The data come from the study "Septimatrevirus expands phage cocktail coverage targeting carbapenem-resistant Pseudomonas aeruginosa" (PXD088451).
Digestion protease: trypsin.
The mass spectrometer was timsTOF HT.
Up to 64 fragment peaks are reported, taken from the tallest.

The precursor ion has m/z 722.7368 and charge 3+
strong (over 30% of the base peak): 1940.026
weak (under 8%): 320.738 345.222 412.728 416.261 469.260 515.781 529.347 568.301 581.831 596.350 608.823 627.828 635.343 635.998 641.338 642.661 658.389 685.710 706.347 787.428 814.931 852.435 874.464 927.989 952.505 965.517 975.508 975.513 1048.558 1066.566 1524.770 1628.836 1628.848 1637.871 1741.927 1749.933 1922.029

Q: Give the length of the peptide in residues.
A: 20 residues in total.

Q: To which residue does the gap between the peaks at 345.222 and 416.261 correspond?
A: The step is 71.039; alanine (A) has residue mass 71.037 and matches it.

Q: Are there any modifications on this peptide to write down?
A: No modifications to list.

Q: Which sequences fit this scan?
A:
#1 LLPTLFHGAQLTSEEIAGLR - 0.99

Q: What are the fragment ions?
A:
m/z 345.222: y3
m/z 416.261: y4
m/z 529.347: y5
m/z 596.350: b11++
m/z 608.823: y11++
m/z 635.343: y12-H2O++
m/z 658.389: y6
m/z 787.428: y7
m/z 814.931: y15++
m/z 874.464: y8
m/z 975.513: y9
m/z 1628.836: y15
m/z 1637.871: b15
m/z 1741.927: y16
m/z 1922.029: y18-H2O
m/z 1940.026: y18

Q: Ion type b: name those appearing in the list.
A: b11 and b15.